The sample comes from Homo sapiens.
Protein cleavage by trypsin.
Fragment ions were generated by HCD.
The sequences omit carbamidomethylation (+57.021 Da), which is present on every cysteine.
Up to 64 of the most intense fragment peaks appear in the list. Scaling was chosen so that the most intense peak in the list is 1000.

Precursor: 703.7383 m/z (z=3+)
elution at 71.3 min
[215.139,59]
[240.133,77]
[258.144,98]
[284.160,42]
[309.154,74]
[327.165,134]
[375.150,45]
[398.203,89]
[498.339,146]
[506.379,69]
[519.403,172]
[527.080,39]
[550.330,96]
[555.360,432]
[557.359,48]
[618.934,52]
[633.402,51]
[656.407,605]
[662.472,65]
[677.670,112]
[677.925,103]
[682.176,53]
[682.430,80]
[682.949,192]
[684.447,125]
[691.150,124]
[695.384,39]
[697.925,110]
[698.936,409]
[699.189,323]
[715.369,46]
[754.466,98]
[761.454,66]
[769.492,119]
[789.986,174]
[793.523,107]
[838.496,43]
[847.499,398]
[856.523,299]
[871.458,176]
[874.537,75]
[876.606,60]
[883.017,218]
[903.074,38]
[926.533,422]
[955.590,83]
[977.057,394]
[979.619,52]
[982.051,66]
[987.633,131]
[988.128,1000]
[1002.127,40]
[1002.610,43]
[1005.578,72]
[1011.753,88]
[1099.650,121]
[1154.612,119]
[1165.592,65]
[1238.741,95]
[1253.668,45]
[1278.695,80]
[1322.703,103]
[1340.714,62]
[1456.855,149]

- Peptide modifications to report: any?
  Yes. Mods: carbamylation on the N-terminus.

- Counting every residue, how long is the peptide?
  Its length is 20 residues.

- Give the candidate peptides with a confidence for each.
  [+43.0058]-LTSADALRPSVVSITGPLIR (0.99)

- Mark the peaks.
  internal IT (215.139) | b2-18 (240.133) | b2 (258.144) | internal PSV (284.160) | b3-18 (327.165) | internal TSAD (375.150) | b4-18 (398.203) | y4 (498.339) | y5 (555.360) | y6 (656.407) | y13(2+) (697.925) | y14(2+) (754.466) | y7 (769.492) | y15(2+) (789.986) | y16-18(2+) (838.496) | y16(2+) (847.499) | y8 (856.523) | b8 (871.458) | y17(2+) (883.017) | y18(2+) (926.533) | y9 (955.590) | y19(2+) (977.057) | b11 (1154.612) | y12 (1238.741) | b13-18 (1322.703) | b13 (1340.714)

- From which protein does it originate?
  Stalled ribosome sensor GCN1 (GCN1, Q92616), residues 2293 to 2312.

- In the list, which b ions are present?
  b2, b8, b11 and b13.

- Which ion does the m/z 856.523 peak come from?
  The signal at m/z 856.523 corresponds to y8, namely the last 8 residues (SITGPLIR), charge 1+.